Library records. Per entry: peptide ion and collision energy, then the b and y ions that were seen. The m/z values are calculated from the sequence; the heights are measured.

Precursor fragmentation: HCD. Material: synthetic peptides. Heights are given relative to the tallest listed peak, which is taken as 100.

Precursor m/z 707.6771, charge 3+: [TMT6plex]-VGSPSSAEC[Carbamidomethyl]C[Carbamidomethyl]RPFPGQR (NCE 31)
[175.119, 62] = y_1;
[329.239, 38] = b_1;
[457.252, 38] = y_4;
[473.292, 25] = b_3;
[589.271, 62] = y_9++;
[657.377, 12] = b_5;
[701.373, 100] = y_6;
[710.829, 50] = b_11++;
[744.409, 25] = b_6;
[815.446, 25] = b_7;
[824.870, 38] = y_14++;
[832.890, 75] = b_13++;
[896.896, 100] = y_16++;
[909.927, 25] = b_15++;
[944.489, 50] = b_8;
[973.956, 75] = b_16++

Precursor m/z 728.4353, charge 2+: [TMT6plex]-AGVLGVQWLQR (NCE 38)
[175.119, 62] = y_1;
[301.207, 41] = b_1;
[303.178, 12] = y_2;
[358.229, 48] = b_2;
[416.262, 13] = y_3;
[457.297, 65] = b_3;
[570.381, 35] = b_4;
[602.341, 11] = y_4;
[627.403, 73] = b_5;
[726.471, 60] = b_6;
[730.399, 12] = y_5;
[829.468, 4] = y_6;
[854.530, 100] = b_7;
[886.489, 40] = y_7;
[999.573, 41] = y_8;
[1040.609, 25] = b_8;
[1098.642, 9] = y_9;
[1153.693, 12] = b_9;
[1155.663, 42] = y_10;
[1281.752, 15] = b_10

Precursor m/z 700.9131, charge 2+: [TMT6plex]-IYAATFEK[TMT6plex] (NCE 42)
[343.254, 100] = b_1;
[376.276, 54] = y_1;
[505.318, 24] = y_2;
[506.318, 48] = b_2;
[577.355, 36] = b_3;
[648.392, 23] = b_4;
[652.387, 18] = y_3;
[749.440, 14] = b_5;
[753.434, 15] = y_4;
[824.472, 13] = y_5;
[895.509, 11] = y_6;
[896.508, 6] = b_6;
[1025.551, 4] = b_7;
[1058.572, 13] = y_7

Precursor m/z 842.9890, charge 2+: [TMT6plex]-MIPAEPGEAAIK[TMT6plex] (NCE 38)
[361.211, 100] = b_1;
[376.276, 78] = y_1;
[474.295, 56] = b_2;
[489.360, 12] = y_2;
[560.397, 15] = y_3;
[631.434, 14] = y_4;
[642.385, 7] = b_4;
[771.427, 19] = b_5;
[914.551, 43] = y_7;
[1054.544, 6] = b_8;
[1125.581, 30] = b_9;
[1196.618, 29] = b_10;
[1211.683, 31] = y_10;
[1309.702, 19] = b_11

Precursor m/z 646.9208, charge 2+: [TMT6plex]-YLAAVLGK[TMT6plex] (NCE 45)
[376.276, 38] = y_1;
[393.234, 100] = b_1;
[433.297, 47] = y_2;
[506.318, 63] = b_2;
[546.381, 42] = y_3;
[577.355, 76] = b_3;
[645.450, 15] = y_4;
[648.392, 77] = b_4;
[716.487, 13] = y_5;
[747.460, 26] = b_5;
[787.524, 14] = y_6;
[860.544, 4] = b_6;
[900.608, 5] = y_7

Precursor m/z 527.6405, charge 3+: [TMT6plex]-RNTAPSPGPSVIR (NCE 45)
[175.119, 84] = y_1;
[193.639, 18] = b_1++;
[194.139, 2] = y_3++;
[250.661, 18] = b_2++;
[286.182, 13] = y_5++;
[288.203, 12] = y_2;
[301.185, 40] = b_3++;
[314.692, 12] = y_6++;
[336.703, 22] = b_4++;
[363.219, 16] = y_7++;
[385.230, 20] = b_5++;
[386.271, 13] = b_1;
[387.271, 13] = y_3;
[406.735, 3] = y_8++;
[428.746, 25] = b_6++;
[474.303, 27] = y_4;
[477.272, 4] = b_7++;
[490.780, 1] = y_10++;
[500.314, 6] = b_2;
[505.783, 44] = b_8++;
[571.356, 43] = y_5;
[597.825, 15] = b_10++;
[598.325, 8] = y_12++;
[601.362, 19] = b_3;
[628.378, 100] = y_6;
[672.399, 22] = b_4;
[725.430, 72] = y_7;
[769.452, 3] = b_5;
[812.462, 26] = y_8;
[856.484, 12] = b_6;
[909.515, 27] = y_9;
[980.552, 4] = y_10;
[1010.558, 7] = b_8;
[1081.600, 1] = y_11;
[1195.643, 2] = y_12

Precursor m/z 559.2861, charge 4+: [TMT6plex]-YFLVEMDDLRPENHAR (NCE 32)
[175.119, 11] = y_1;
[192.111, 1] = y_3++;
[246.156, 3] = y_2;
[249.133, 2] = y_4++;
[331.518, 2] = y_8+++;
[362.180, 3] = y_6++;
[393.234, 14] = b_1;
[440.231, 4] = y_7++;
[451.882, 2] = y_11+++;
[496.773, 64] = y_8++;
[554.286, 28] = y_9++;
[611.800, 50] = y_10++;
[653.386, 100] = b_3;
[677.320, 74] = y_11++;
[723.353, 11] = y_6;
[741.841, 94] = y_12++;
[752.454, 30] = b_4;
[791.376, 23] = y_13++;
[804.918, 4] = b_11++;
[881.497, 14] = b_5

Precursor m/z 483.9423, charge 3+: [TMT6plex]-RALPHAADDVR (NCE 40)
[175.119, 71] = y_1;
[193.639, 9] = b_1++;
[229.158, 4] = b_2++;
[274.187, 100] = y_2;
[285.700, 6] = b_3++;
[334.226, 15] = b_4++;
[386.271, 9] = b_1;
[389.214, 8] = y_3;
[402.756, 29] = b_5++;
[438.274, 12] = b_6++;
[457.308, 5] = b_2;
[504.241, 5] = y_4;
[531.306, 14] = b_8++;
[570.393, 4] = b_3;
[575.278, 6] = y_5;
[588.820, 18] = b_9++;
[646.315, 15] = y_6;
[783.374, 8] = y_7;
[880.427, 3] = y_8